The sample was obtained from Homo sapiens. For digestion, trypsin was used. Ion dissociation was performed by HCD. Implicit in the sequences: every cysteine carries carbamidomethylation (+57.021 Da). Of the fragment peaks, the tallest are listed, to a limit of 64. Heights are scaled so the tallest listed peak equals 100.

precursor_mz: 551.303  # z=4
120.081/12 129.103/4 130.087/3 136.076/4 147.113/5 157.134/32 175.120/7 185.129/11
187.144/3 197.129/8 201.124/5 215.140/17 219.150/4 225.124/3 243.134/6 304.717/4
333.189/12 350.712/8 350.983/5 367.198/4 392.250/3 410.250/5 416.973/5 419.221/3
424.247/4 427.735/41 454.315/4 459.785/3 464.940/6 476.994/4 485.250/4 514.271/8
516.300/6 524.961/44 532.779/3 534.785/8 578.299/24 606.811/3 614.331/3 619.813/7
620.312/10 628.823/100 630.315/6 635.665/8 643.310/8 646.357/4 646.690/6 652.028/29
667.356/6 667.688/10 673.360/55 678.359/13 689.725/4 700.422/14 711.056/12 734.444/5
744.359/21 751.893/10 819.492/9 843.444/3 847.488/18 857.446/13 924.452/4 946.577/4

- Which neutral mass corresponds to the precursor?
  Neutral mass = 4 × (m/z − 1.00728) = 2201.183 Da.

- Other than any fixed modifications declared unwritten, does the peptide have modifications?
  Yes (oxidation on M6).

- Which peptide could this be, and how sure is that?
  ALLRVM[Oxidation]FVTSVDHLRDSAR
Confidence in the match: 99%

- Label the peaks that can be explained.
  175.120: y1; 333.189: y3; 427.735: y7(2+); 485.250: y8(2+); 534.785: y9(2+); 578.299: y10(2+); 628.823: y11(2+); 678.359: y12(2+); 751.893: y13(2+); 635.665: y16(3+); 673.360: y17(3+); 711.056: y18(3+); 185.129: b2; 454.315: b4; 700.422: b6; 350.712: b6(2+); 847.488: b7; 424.247: b7(2+); 419.221: y7-NH3(2+); 619.813: y11-H2O(2+); 620.312: y11-NH3(2+); 219.150: b4-NH3(2+); 157.134: a2; 819.492: a7; 201.124: int VT; 516.300: int LRVM[Oxidation]; 120.081: imm(F)

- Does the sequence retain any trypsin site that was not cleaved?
  The count is 2, after R4 and R15.

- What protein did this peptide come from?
  Protocadherin-12 (PCDH12, Q9NPG4), residues 689 to 707.

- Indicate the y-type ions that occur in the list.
  y1, y3, y7, y8, y9, y10, y11, y12, y13, y16, y17 and y18.

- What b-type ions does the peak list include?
  b2, b4, b6 and b7.